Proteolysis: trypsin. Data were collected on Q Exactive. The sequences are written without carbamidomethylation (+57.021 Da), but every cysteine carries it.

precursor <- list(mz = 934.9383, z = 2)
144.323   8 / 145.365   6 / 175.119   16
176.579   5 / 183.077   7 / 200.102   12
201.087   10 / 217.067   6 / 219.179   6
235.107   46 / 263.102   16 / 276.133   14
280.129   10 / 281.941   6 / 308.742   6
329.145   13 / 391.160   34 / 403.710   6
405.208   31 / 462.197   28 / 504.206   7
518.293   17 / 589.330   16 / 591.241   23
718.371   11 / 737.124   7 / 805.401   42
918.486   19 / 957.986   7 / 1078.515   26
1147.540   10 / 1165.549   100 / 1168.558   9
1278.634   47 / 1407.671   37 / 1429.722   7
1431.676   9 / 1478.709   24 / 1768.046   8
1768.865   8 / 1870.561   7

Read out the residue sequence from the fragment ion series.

Precursor: m/z 934.9383; charge: 2+; neutral mass: 1867.862 Da.

y fragments, read from the C-terminus, starting with one water and one proton (19.018):
y1 175.119: +156.101 = R
y3 405.208: +230.089 = a gap that may be E + T, or M + V (this step gives no order)
y4 518.293: +113.085 = L/I
y5 589.330: +71.037 = A
y6 718.371: +129.041 = E
y7 805.401: +87.030 = S
y8 918.486: +113.085 = L/I
y9 1078.515: +160.029 = C(+57.02)
y10 1165.549: +87.034 = S
y11 1278.634: +113.085 = L/I
y12 1407.671: +129.037 = E
y13 1478.709: +71.038 = A
How far from the last y ion to MH+? 390.16 = an unresolved gap

b series, read from the N-terminus, beginning at a proton (1.007):
b2 263.102: +262.095 = a gap that may be D + F, or M + M (this step gives no order)
b3 391.160: +128.058 = Q
b4 462.197: +71.037 = A
b5 591.241: +129.044 = E

Partial sequence: [262.095 Da]QAELSCLSEAL[230.089 Da]R. L is written for L/I.

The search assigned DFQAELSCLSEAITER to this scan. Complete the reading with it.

Gap 262.095 -> DF (262.095)
Gap 230.089 -> TE (230.090)
Total: 1867.862 Da calculated, 1867.862 Da from the precursor.

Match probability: 99%
Peak identities:
m/z 175.119: y1
m/z 405.208: y3
m/z 518.293: y4
m/z 589.330: y5
m/z 718.371: y6
m/z 805.401: y7
m/z 918.486: y8
m/z 1078.515: y9
m/z 1165.549: y10
m/z 1278.634: y11
m/z 1407.671: y12
m/z 1478.709: y13
m/z 263.102: b2
m/z 391.160: b3
m/z 462.197: b4
m/z 591.241: b5
m/z 1147.540: y10-H2O
m/z 235.107: a2
m/z 183.077: internal-AE-H2O
m/z 200.102: internal-QA
m/z 201.087: internal-AE
m/z 276.133: internal-FQ
m/z 329.145: internal-QAE